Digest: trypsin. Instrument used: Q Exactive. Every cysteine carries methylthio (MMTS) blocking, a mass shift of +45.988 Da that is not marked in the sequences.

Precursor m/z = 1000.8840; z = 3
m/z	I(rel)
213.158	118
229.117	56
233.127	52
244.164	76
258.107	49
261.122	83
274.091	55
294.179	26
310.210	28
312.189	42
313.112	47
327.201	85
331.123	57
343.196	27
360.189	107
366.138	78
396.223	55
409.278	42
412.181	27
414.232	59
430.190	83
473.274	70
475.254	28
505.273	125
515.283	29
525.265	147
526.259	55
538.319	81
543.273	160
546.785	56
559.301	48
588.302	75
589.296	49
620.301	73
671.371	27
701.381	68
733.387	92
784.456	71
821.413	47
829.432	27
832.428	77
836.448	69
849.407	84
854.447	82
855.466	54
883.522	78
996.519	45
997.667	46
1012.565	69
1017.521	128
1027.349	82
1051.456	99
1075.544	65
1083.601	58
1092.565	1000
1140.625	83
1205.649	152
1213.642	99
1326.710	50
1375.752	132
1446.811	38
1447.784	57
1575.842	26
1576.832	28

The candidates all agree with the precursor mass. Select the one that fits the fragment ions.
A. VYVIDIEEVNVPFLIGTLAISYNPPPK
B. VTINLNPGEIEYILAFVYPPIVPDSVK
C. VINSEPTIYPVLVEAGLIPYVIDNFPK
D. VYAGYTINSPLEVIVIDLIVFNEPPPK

Candidate C, VINSEPTIYPVLVEAGLIPYVIDNFPK. b and y ions that find a matching peak: 1 for A, 0 for B, 17 for C and 1 for D.

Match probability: 0.99
Marked peaks:
244.164	y_2
505.273	y_4
620.301	y_5
733.387	y_6
1092.565	y_9
546.785	y_9^2
1205.649	y_10
1375.752	y_12
1575.842	y_14
213.158	b_2
327.201	b_3
414.232	b_4
543.273	b_5
854.447	b_8
1017.521	b_9
1213.642	b_11
1326.710	b_12
1075.544	y_9-NH3
829.432	y_15-NH3^2
396.223	b_4-H2O
525.265	b_5-H2O
836.448	b_8-H2O
229.117	VE internal
233.127	YP-CO internal
258.107	EAG internal
261.122	YP internal
294.179	PTI-H2O internal
310.210	PVL internal
312.189	PTI internal
313.112	NSE-H2O internal
331.123	NSE internal
360.189	YPV internal
409.278	PVLV internal
473.274	IYPV internal
475.254	PTIY internal
538.319	PVLVE internal
588.302	PYVID internal
671.371	PTIYPV internal
1576.832	y_14 iso1